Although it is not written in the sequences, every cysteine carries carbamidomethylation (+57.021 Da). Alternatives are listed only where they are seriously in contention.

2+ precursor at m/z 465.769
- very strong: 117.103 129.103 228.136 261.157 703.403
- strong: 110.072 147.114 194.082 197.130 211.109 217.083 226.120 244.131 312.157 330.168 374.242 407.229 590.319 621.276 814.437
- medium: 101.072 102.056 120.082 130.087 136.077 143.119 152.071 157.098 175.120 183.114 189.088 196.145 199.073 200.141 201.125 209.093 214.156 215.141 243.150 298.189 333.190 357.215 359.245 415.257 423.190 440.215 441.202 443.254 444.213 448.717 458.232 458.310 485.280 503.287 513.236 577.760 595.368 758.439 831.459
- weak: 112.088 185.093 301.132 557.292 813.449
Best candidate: VQISEINK 0.99
Calculated mass: 929.5182 Da
Share of listed intensity explained: 65%
Backbone bonds with an ion: 7 of 7
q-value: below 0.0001
Organism: Candida albicans
Observed mass: 929.523 Da
Fragment matches:
m/z 129.10: y1-H2O
m/z 228.14: b2
m/z 261.16: y2
m/z 703.40: y6
m/z 590.32: y5
m/z 211.11: b2-NH3
m/z 312.16: int ISE-H2O
m/z 330.17: int ISE
m/z 217.08: int SE
m/z 374.24: y3
m/z 147.11: y1
m/z 814.44: y7-NH3
m/z 407.23: y7-H2O++
m/z 244.13: y2-NH3
m/z 503.29: y4
m/z 200.14: a2
m/z 183.11: int IS-H2O
m/z 189.09: int SE-CO
m/z 199.07: int SE-H2O
m/z 130.09: y1-NH3
m/z 102.06: E immonium
m/z 831.46: y7
m/z 201.13: int IS
m/z 357.22: y3-NH3
m/z 101.07: Q immonium
m/z 443.25: int ISEI
m/z 444.21: int SEIN
m/z 813.45: y7-H2O
m/z 557.29: b5

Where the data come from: Species of origin: Candida albicans. The peptides result from digestion with trypsin. The spectra come from LTQ Orbitrap Elite, and fragmentation was by HCD.